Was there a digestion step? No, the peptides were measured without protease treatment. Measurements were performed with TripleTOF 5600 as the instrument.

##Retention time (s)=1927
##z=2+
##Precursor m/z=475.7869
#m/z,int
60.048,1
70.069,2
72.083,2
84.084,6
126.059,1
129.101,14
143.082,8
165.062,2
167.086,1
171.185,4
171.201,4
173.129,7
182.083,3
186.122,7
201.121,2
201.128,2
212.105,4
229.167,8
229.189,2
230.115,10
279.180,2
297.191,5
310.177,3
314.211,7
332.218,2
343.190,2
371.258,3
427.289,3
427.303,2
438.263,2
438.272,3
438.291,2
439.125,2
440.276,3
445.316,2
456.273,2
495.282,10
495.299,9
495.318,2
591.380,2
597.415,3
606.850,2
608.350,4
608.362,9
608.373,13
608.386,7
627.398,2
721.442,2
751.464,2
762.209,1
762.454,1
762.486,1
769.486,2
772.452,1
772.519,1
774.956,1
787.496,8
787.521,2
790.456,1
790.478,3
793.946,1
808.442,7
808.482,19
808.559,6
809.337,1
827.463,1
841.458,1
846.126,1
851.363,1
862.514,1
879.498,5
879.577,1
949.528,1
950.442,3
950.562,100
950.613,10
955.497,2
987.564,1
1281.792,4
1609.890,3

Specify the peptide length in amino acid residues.
The peptide has 9 residues.

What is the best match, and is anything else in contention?
  AASLLGKKY | 99%

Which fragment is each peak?
143.082 is b2 | 182.083 is y1 | 212.105 is b3-H2O | 230.115 is b3 | 310.177 is y2 | 314.211 is internal-SLL | 427.303 is internal-LGKK | 438.272 is y3 | 440.276 is y8²⁺ | 456.273 is b5 | 495.299 is y4 | 608.373 is y5 | 769.486 is b8 | 790.478 is y7-H2O | 808.482 is y7 | 862.514 is y8-NH3